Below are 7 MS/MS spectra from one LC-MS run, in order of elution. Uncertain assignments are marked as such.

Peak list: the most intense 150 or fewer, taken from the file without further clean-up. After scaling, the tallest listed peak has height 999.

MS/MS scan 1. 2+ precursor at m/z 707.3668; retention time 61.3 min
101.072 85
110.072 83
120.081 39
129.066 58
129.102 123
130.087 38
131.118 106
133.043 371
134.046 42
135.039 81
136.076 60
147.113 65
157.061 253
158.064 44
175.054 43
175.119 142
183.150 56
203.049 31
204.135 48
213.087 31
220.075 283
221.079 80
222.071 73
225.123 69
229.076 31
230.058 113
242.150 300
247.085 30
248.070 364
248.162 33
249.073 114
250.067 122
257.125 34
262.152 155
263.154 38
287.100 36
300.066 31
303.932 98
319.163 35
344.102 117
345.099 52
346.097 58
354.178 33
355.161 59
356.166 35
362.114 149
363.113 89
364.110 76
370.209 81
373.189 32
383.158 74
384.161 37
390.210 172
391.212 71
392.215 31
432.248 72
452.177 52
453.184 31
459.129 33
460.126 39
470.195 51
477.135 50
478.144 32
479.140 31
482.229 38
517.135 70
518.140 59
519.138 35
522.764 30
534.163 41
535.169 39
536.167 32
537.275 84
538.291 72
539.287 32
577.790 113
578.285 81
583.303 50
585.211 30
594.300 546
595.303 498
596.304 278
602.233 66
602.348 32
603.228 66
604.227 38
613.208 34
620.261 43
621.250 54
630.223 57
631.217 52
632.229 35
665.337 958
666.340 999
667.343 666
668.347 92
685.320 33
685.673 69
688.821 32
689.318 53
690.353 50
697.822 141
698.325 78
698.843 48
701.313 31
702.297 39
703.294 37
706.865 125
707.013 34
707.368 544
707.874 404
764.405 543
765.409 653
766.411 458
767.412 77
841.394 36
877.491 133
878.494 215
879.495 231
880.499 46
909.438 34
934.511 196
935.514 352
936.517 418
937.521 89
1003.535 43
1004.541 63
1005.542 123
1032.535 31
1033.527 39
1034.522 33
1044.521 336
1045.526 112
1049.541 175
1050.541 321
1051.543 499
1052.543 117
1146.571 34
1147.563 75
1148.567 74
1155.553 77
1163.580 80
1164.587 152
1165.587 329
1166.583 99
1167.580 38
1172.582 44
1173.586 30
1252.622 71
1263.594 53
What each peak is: 707.37: prec 2+, 707.87: prec 2+ M+1, 1044.52: y10, 242.15: b2, 129.10: y1-H2O, 577.79: y11-H2O 2+, 1045.53: y10 M+1, 101.07: imm(Q), 578.29: y11-NH3 2+, 370.21: b3, 1155.55: y11-NH3, 432.25: y4, 225.12: b2-NH3, 147.11: y1, 204.14: y2, 1172.58: y11, 130.09: y1-NH3, 319.16: y3, 602.35: y6, 1173.59: y11 M+1, 522.76: y10 2+
Shortlist:
#1 LQQPDTEAVLN[Deamidated]GK | likely
Neutral mass: 1412.719 Da

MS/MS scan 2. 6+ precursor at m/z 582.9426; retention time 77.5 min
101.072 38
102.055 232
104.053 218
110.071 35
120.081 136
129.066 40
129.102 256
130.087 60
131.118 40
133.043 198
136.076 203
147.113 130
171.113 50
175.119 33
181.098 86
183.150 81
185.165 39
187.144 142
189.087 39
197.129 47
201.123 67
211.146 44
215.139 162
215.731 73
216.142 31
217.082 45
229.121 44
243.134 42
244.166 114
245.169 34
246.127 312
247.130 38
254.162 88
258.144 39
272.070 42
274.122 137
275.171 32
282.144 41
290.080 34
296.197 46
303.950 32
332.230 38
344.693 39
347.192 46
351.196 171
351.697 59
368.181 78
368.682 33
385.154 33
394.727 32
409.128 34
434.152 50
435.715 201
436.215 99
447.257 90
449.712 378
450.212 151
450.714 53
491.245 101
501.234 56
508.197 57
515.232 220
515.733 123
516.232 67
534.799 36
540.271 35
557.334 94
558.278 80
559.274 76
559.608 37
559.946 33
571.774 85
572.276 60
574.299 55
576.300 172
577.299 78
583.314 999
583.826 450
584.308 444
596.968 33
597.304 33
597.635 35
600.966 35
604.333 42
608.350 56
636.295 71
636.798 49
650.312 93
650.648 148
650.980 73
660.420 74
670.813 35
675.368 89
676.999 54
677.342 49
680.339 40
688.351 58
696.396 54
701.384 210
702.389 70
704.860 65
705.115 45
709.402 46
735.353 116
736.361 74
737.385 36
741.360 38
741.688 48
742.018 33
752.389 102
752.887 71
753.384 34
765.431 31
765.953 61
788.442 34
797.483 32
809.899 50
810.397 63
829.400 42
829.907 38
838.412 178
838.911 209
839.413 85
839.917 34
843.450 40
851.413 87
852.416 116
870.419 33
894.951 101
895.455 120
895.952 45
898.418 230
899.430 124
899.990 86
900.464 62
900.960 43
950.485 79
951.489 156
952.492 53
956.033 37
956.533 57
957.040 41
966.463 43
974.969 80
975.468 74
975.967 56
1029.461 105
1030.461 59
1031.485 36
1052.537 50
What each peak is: 449.71: b8 2+, 129.10: y1-H2O, 102.06: imm(E), 898.42: b8, 515.23: b9 2+, 104.05: imm(M), 838.91: y15 2+ M+1, 136.08: imm(Y), 133.04: imm(C(cam)), 838.41: y15 2+, 450.21: b8 2+ M+1, 650.65: y17 3+ M+1, 147.11: y1, 515.73: b9 2+ M+1, 895.46: y16 2+ M+1, 735.35: b7, 1029.46: b9, 752.39: y13 2+, 894.95: y16 2+, 557.33: y5, 650.31: y17 3+, 254.16: b2, 571.77: b10 2+, 839.41: y15 2+ M+2, 974.97: y17 2+, 558.28: y9-NH3 2+, 368.18: b7 2+, 559.27: y15 3+, 975.47: y17 2+ M+1, 736.36: b7 M+1, 650.98: y17 3+ M+2, 636.30: b11 2+, 752.89: y13 2+ M+1, 516.23: b9 2+ M+2, 810.40: y14 2+ M+1, 130.09: y1-NH3, 572.28: b10 2+ M+1, 1030.46: b9 M+1, 975.97: y17 2+ M+2, 450.71: b8 2+ M+2, 434.15: int. C[Carbamidomethyl]LC[Carbamidomethyl], 809.90: y14 2+, 636.80: b11 2+ M+1, 741.69: y19 3+ M+1, 347.19: y3, 895.95: y16 2+ M+2, 966.46: y17-NH3 2+, 829.40: y15-H2O 2+, 258.14: y2-H2O, 741.36: y19 3+, 829.91: y15-H2O 2+ M+1, 559.61: y15 3+ M+1, 540.27: y14 3+, 597.64: y16 3+ M+2, 110.07: imm(H), 753.38: y13 2+ M+2, 839.92: y15 2+ M+3, 596.97: y16 3+, 597.30: y16 3+ M+1, 368.68: b7 2+ M+1, 870.42: a8, 742.02: y19 3+ M+2, 559.95: y15 3+ M+2
Shortlist:
#1 RPHETGGYMLEC[Carbamidomethyl]LC[Carbamidomethyl]LGN[Deamidated]GKGEWTC[Carbamidomethyl]KPIAEK | probable
PTMs: carbamidomethylation on C12, carbamidomethylation on C14, deamidation on N17 and carbamidomethylation on C24; Chemical formula: C149H234N42O47S4; Neutral mass: 3491.612 Da

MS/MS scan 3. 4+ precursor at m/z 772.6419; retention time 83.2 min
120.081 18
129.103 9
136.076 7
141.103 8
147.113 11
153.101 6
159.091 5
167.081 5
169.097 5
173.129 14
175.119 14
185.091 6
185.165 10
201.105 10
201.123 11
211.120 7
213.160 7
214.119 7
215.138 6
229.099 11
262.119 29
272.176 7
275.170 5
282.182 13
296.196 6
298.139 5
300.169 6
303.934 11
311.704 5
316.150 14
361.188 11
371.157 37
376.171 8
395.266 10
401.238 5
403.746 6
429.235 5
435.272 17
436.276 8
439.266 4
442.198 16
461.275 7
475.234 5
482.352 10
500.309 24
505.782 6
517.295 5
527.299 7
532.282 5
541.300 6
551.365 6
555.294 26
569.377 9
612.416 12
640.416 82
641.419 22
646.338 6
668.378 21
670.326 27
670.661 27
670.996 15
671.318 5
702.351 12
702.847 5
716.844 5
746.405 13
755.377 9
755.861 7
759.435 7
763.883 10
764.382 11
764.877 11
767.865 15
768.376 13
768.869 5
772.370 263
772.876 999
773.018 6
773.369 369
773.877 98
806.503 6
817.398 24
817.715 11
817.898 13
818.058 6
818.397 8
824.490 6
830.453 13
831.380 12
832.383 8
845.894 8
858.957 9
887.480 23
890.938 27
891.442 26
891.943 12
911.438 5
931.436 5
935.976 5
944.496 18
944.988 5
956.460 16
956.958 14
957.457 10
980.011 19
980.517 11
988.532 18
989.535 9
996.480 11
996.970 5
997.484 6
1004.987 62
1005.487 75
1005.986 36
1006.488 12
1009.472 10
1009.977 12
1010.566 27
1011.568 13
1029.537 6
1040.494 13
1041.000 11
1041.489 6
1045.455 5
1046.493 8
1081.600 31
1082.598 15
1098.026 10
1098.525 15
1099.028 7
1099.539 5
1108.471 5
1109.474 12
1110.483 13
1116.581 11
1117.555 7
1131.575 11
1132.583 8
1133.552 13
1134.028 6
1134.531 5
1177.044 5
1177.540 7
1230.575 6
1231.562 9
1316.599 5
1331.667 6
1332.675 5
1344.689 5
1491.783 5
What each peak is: no assignments
Shortlist: unidentified
Neutral mass: 3086.538 Da

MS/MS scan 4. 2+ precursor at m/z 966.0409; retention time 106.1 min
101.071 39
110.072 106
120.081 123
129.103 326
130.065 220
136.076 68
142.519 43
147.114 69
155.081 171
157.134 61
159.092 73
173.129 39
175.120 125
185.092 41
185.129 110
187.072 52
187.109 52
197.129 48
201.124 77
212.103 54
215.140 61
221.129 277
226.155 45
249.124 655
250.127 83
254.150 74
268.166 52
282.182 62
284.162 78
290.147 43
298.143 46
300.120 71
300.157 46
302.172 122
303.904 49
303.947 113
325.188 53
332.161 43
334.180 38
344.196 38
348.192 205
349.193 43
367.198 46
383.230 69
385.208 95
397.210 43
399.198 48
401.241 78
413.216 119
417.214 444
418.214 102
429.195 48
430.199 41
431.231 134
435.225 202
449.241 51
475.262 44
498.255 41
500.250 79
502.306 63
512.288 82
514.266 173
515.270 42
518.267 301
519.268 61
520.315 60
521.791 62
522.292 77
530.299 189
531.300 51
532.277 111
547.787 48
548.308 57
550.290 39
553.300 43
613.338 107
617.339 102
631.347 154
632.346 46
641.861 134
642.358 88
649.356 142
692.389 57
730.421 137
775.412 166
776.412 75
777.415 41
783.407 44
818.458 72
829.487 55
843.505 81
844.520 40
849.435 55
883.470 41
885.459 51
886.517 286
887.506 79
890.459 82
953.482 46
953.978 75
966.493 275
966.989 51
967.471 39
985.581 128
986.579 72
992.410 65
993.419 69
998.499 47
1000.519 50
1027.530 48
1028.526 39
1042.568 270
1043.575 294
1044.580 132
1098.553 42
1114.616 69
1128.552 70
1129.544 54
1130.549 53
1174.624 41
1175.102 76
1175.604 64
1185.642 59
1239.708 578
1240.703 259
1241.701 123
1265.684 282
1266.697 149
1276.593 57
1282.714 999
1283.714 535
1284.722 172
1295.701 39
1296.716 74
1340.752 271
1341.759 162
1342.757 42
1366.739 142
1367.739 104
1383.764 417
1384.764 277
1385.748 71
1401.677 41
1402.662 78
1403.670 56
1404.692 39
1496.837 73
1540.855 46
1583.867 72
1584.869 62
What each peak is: 1282.71: y12, 249.12: b2, 1283.71: y12 M+1, 417.21: b4-H2O, 1383.76: y13, 518.27: y4, 886.52: y8, 1265.68: y12-NH3, 221.13: a2, 1384.76: y13 M+1, 348.19: b3, 435.23: b4, 530.30: b5-H2O, 1284.72: y12 M+2, 631.35: b6-H2O, 1266.70: y12-NH3 M+1, 1366.74: y13-NH3, 649.36: b6, 730.42: y6, 641.86: y12 2+, 985.58: y9, 175.12: y1, 120.08: imm(F), 302.17: int. SIT, 1367.74: y13-NH3 M+1, 617.34: y5, 418.21: b4-H2O M+1, 385.21: int. EVGV, 642.36: y12 2+ M+1, 250.13: b2 M+1, 500.25: y4-H2O, 401.24: int. VSIT, 284.16: int. SIT-H2O, 201.12: int. SI, 1296.72: b13-H2O, 1496.84: y14, 1583.87: y15, 986.58: y9 M+1, 383.23: int. ITPA, 1114.62: y10, 1584.87: y15 M+1, 519.27: y4 M+1, 215.14: int. IT, 520.32: a5, 1185.64: y11, 548.31: b5, 692.39: y13 2+, 829.49: y7, 187.11: int. VS, 531.30: b5-H2O M+1, 197.13: int. IT-H2O, 1027.53: b10-H2O, 632.35: b6-H2O M+1, 300.16: int. AEV, 349.19: b3 M+1, 290.15: y2, 397.21: int. PAEV, 553.30: int. PAEVGV, 1028.53: b10-H2O M+1, 173.13: int. SI-CO
Shortlist:
#1 TFVSITPAEVGVLVGK[Carbamyl]DR | probable
PTMs: carbamylation on K16; Chemical formula: C86H143N23O27; Neutral mass: 1930.067 Da

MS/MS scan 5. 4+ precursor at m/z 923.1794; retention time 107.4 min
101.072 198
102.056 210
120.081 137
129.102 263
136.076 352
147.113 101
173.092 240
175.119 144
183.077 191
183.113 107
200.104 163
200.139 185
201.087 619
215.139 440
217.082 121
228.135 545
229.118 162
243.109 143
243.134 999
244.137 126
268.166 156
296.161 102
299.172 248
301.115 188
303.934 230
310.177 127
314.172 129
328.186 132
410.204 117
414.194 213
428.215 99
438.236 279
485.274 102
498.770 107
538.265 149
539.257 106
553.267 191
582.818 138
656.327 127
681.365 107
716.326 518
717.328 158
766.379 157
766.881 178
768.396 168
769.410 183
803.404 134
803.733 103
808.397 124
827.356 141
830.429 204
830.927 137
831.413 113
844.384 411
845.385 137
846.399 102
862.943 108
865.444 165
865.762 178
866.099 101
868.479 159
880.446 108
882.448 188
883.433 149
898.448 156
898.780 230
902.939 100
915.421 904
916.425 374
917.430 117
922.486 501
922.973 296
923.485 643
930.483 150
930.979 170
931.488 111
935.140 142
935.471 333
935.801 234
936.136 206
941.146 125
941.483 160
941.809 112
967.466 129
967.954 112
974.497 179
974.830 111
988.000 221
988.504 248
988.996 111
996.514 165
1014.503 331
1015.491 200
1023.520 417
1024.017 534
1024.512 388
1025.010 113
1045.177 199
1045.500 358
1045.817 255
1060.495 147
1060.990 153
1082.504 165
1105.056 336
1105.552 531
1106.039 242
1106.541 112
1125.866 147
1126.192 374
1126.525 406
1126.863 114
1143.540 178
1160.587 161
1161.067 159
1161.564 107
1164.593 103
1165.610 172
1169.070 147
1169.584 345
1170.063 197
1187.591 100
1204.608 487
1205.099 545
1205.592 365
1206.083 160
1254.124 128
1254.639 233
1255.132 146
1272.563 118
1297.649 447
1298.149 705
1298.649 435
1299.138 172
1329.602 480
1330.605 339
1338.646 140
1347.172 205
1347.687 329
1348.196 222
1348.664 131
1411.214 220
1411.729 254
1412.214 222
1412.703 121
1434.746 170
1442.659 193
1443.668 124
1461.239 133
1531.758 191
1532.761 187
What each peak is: 915.42: y8, 201.09: b2, 716.33: y6, 1329.60: y12, 844.38: y7, 1126.53: y29 3+ M+1, 1126.19: y29 3+, 916.43: y8 M+1, 136.08: imm(Y), 1330.61: y12 M+1, 438.24: y4, 129.10: y1-H2O, 299.17: int. AIN, 173.09: a2, 102.06: a1, 101.07: imm(Q), 183.08: b2-H2O, 553.27: y5, 1143.54: y10, 717.33: y6 M+1, 538.27: b5-H2O, 827.36: y7-NH3, 845.39: y7 M+1, 120.08: imm(F), 314.17: b3, 310.18: y2, 917.43: y8 M+2, 410.20: b4-H2O, 1126.86: y29 3+ M+2, 296.16: b3-H2O, 147.11: y1, 428.22: b4
Shortlist:
#1 EAINQGMDEELER[Deamidated]DEKVFLLGEEVAQYDGAYK | possible
#2 EAINQGMDEELERDEKVFLLGEEVAQYDGAYK via the M+1 peak | unlikely
#3 EAINQ[Deamidated]GMDEELERDEKVFLLGEEVAQYDGAYK | unlikely
Neutral mass: 3688.688 Da

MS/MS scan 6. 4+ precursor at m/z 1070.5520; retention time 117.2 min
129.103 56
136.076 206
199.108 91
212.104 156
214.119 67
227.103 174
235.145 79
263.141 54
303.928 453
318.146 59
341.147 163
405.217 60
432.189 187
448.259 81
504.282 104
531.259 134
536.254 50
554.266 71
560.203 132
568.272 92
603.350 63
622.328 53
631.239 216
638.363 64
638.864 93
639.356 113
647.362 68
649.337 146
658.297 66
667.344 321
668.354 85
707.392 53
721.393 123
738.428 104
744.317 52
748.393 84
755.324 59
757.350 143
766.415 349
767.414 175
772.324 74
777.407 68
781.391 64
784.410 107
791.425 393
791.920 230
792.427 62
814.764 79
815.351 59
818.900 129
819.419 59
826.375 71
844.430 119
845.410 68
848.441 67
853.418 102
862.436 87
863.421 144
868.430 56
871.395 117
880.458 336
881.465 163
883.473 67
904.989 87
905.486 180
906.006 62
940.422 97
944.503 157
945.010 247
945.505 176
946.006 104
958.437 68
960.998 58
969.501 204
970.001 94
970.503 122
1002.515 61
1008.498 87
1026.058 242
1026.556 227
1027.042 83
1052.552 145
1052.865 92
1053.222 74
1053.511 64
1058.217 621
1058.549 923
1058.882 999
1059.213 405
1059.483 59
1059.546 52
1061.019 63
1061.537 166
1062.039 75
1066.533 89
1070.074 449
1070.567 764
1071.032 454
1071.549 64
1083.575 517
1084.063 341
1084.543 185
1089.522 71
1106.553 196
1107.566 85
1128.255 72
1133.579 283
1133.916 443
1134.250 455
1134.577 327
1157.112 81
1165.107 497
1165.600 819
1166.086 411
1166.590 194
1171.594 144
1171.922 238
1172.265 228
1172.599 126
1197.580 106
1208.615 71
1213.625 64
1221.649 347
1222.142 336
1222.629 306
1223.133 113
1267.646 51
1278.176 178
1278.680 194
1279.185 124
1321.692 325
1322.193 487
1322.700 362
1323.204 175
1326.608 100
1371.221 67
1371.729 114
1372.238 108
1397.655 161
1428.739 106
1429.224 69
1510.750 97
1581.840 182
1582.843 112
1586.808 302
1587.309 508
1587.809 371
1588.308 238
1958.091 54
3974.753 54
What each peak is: 1058.88: y29 3+ M+2, 1058.55: y29 3+ M+1, 1165.60: y21 2+ M+1, 1058.22: y29 3+, 1083.58: y20 2+, 1587.31: y29 2+ M+1, 1165.11: y21 2+, 1322.19: y24 2+ M+1, 1134.25: y31 3+ M+2, 1133.92: y31 3+ M+1, 1059.21: y29 3+ M+3, 791.43: y15 2+, 1587.81: y29 2+ M+2, 1322.70: y24 2+ M+2, 766.42: b7, 1221.65: y22 2+, 1222.14: y22 2+ M+1, 880.46: b8, 1134.58: y31 3+ M+3, 1321.69: y24 2+, 667.34: b6, 1586.81: y29 2+, 1133.58: y31 3+, 1026.06: y19 2+, 1171.92: y32 3+ M+1, 1588.31: y29 2+ M+3, 791.92: y15 2+ M+1, 1172.27: y32 3+ M+2, 1026.56: y19 2+ M+1, 136.08: imm(Y), 969.50: y18 2+, 1106.55: b10, 1278.68: y23 2+ M+1, 432.19: int. PGYN, 1581.84: y15, 905.49: y17 2+ M+1, 1278.18: y23 2+, 1323.20: y24 2+ M+3, 767.41: b7 M+1, 227.10: int. PE, 341.15: int. NPE, 881.47: b8 M+1, 212.10: int. NP, 649.34: b6-H2O, 1171.59: y32 3+, 863.42: b8-NH3, 531.26: int. PGYNV, 1172.60: y32 3+ M+3, 1279.19: y23 2+ M+2, 970.50: y18 2+ M+2, 1371.73: y25 2+ M+1, 1582.84: y15 M+1, 1372.24: y25 2+ M+2, 784.41: y7, 970.00: y18 2+ M+1, 199.11: int. PE-CO, 862.44: b8-H2O, 904.99: y17 2+, 668.35: b6 M+1, 748.39: b7-H2O, 448.26: y4, 814.76: y22 3+, 235.15: a2, 1089.52: b10-NH3, 554.27: b5, 647.36: y6, 214.12: int. VN, 883.47: y8, 1371.22: y25 2+, 792.43: y15 2+ M+2, 405.22: int. GSFL, 318.15: int. PGY, 961.00: y18-NH3 2+, 129.10: y1-H2O, 263.14: b2, 707.39: y13 2+, 536.25: b5-H2O
Shortlist:
#1 VYGSFLVNPEPGYNVSLLYDLENLPASKDSIVHQAGMLK via the M+1 peak | probable
PTMs: none; Chemical formula: C195H301N47O59S; Neutral mass: 4278.179 Da (M+1 peak)

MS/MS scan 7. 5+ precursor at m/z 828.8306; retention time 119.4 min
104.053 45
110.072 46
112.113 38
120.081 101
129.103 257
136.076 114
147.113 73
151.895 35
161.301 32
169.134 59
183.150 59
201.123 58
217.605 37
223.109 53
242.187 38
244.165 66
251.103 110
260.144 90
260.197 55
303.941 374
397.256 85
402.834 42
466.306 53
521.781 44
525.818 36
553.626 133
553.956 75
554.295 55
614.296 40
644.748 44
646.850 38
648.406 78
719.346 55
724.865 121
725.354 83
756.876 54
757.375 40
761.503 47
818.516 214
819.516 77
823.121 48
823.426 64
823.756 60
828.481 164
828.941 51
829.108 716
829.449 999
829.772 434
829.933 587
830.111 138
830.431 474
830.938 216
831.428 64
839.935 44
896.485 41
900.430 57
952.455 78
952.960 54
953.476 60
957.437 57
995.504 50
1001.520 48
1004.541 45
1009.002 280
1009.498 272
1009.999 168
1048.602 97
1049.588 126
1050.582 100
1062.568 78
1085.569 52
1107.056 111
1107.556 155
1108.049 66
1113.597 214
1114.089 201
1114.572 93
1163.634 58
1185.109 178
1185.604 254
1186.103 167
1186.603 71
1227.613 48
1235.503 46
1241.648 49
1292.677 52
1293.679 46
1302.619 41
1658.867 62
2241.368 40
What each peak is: 1009.00: b19 2+, 1009.50: b19 2+ M+1, 129.10: y1-H2O, 1185.60: b23 2+ M+1, 1185.11: b23 2+, 1010.00: b19 2+ M+2, 1186.10: b23 2+ M+2, 1107.56: b21 2+ M+1, 553.63: y14 3+, 724.87: y12 2+, 136.08: imm(Y), 1107.06: b21 2+, 120.08: imm(F), 397.26: y3, 952.46: b18 2+, 1062.57: y19 2+, 553.96: y14 3+ M+1, 147.11: y1, 1186.60: b23 2+ M+3, 1108.05: b21 2+ M+2, 1658.87: y14, 900.43: b9, 957.44: b10, 260.20: y2, 554.30: y14 3+ M+2, 952.96: b18 2+ M+1, 466.31: int. PVVGI, 1241.65: b24 2+, 1227.61: y10-NH3, 110.07: imm(H), 614.30: y10-NH3 2+, 242.19: y2-H2O
Shortlist:
#1 AFITHGGTN[Deamidated]GIYEAIYHGIPVVGIPLFGDQYDNIVHLK | likely
Neutral mass: 4139.117 Da

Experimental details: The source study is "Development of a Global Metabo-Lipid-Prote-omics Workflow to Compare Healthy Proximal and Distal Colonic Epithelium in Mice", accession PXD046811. Taxon: Mus musculus. Sample details: genotype: wild type; health: healthy. The enzyme used for digestion was trypsin. For these measurements the instrument was Q Exactive HF-X and fragmentation was done by HCD.